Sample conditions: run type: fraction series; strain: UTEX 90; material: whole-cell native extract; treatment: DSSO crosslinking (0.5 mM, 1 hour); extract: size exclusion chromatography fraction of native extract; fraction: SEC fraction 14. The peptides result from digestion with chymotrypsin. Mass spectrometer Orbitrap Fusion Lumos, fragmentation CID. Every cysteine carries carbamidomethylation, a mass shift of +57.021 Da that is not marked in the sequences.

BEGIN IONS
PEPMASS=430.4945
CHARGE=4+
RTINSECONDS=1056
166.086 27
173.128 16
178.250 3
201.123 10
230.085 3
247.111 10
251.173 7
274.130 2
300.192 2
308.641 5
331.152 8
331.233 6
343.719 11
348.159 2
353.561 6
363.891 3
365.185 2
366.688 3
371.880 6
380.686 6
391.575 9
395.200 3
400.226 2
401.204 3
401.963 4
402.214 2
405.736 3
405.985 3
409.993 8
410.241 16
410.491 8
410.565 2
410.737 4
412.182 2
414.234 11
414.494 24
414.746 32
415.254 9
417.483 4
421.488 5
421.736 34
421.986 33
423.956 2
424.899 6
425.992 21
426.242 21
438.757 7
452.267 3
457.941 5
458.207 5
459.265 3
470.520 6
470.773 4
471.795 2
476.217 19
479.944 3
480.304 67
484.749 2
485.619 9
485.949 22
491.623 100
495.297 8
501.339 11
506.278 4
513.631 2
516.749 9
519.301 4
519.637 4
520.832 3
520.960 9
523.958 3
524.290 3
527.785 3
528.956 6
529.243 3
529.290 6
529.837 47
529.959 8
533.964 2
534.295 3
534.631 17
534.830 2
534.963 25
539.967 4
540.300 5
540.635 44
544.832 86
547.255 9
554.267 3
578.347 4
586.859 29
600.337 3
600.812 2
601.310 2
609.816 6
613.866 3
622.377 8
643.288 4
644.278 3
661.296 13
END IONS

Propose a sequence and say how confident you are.
1) VM[Oxidation]TQANVSRSKAVKAL (prob. 0.99)

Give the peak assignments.
247.111 b2
251.173 y5²⁺
331.233 y3
348.159 b3
353.561 y10³⁺
391.575 y11³⁺
414.494 parent-CH4SO⁴⁺
414.746 parent-CH4SO⁴⁺+i
415.254 y12³⁺
425.992 parent-H2O⁴⁺
426.242 parent-NH3⁴⁺
457.941 y13³⁺
458.207 b4-H2O
459.265 internal SRSK
476.217 b4
480.304 y9²⁺
491.623 y14³⁺
501.339 y5
506.278 b14³⁺
520.832 y10-H2O²⁺
529.243 b5-H2O
529.837 y10²⁺
529.959 b15³⁺
540.635 y15³⁺
547.255 b5
578.347 y11-NH3²⁺
586.859 y11²⁺
600.812 b11-H2O²⁺
601.310 b11-H2O²⁺+i
609.816 b11²⁺
613.866 y12-NH3²⁺
622.377 y12²⁺
643.288 b6-H2O
661.296 b6

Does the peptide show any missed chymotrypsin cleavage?
There are none.

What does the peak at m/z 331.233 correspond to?
The ion y3 accounts for m/z 331.233: the last 3 residues (KAL), charge 1+.